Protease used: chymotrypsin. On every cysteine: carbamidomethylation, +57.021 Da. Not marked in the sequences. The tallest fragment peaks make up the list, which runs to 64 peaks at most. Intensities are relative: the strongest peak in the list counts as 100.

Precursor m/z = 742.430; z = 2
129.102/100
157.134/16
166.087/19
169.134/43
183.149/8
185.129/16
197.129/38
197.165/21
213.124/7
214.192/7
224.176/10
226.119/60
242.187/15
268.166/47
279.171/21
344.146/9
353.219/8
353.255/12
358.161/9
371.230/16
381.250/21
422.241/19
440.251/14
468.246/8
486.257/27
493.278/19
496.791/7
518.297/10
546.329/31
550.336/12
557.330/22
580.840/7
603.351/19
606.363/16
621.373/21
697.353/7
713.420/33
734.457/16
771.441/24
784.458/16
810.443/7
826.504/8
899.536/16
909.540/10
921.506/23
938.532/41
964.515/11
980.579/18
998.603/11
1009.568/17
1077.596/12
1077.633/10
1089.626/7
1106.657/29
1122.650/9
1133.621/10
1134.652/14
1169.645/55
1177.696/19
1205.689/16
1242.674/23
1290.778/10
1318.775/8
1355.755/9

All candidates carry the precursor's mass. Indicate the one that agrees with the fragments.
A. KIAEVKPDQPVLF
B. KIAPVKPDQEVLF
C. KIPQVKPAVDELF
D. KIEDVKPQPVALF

Answer: D (KIEDVKPQPVALF).

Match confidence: 0.99
Peak annotations: y1+ = 166.087; a2+ = 214.192; b2-H2O+ = 224.176; b2+ = 242.187; int(PVA) = 268.166; y2+ = 279.171; int(EDV) = 344.146; b3-H2O+ = 353.219; int(IED) = 358.161; b3+ = 371.230; int(PVAL) = 381.250; int(PQPV) = 422.241; int(DVKP) = 440.251; b4-H2O+ = 468.246; b4+ = 486.257; int(PQPVA) = 493.278; b9++ = 518.297; y5+ = 546.329; b11++ = 603.351; int(PQPVAL) = 606.363; b6+ = 713.420; y7+ = 771.441; y8+ = 899.536; b8-NH3+ = 921.506; b8+ = 938.532; y9+ = 998.603; a10+ = 1106.657; b10+ = 1134.652; a11+ = 1177.696; b11+ = 1205.689; y11+ = 1242.674; a12+ = 1290.778; b12+ = 1318.775; y12+ = 1355.755